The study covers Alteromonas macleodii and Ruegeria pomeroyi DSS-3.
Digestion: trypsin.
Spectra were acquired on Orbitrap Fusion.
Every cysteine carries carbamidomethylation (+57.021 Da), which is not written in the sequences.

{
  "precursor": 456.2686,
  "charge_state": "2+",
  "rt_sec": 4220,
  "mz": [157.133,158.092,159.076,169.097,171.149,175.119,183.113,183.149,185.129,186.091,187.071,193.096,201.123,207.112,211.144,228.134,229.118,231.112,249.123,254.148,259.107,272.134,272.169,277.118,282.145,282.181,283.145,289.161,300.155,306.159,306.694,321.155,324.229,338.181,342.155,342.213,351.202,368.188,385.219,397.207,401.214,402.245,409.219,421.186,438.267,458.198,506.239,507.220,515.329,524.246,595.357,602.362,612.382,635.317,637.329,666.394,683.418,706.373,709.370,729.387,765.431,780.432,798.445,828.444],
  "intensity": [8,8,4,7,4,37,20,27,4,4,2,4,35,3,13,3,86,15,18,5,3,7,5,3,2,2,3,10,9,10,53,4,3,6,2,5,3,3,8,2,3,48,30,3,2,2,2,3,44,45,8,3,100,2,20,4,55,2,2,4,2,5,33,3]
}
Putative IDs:
1. LDAPILNR | high
Modifications: none
Formula: C40H70N12O12
Bonds covered: 7 of 7
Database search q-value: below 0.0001
Protein: L-asparaginase, thermolabile family (SPO3349, Q5LN63)
Location: 309-316
Observed mass: 910.523 Da
Marked peaks: y1-NH3 = 158.092 | internal-DA-CO = 159.076 | internal-AP = 169.097 | y1 = 175.119 | internal-PI-CO = 183.149 | internal-DA = 187.071 | a2 = 201.123 | internal-PI = 211.144 | internal-LN = 228.134 | b2 = 229.118 | y2-NH3 = 272.134 | b3-H2O = 282.145 | internal-API = 282.181 | y2 = 289.161 | b3 = 300.155 | y5²⁺ = 306.694 | internal-PIL = 324.229 | y6²⁺ = 342.213 | y3-NH3 = 385.219 | b4 = 397.207 | y3 = 402.245 | internal-PILN = 438.267 | y4 = 515.329 | y5-NH3 = 595.357 | y5 = 612.382 | y6-NH3 = 666.394 | y6 = 683.418 | y7-H2O = 780.432 | y7 = 798.445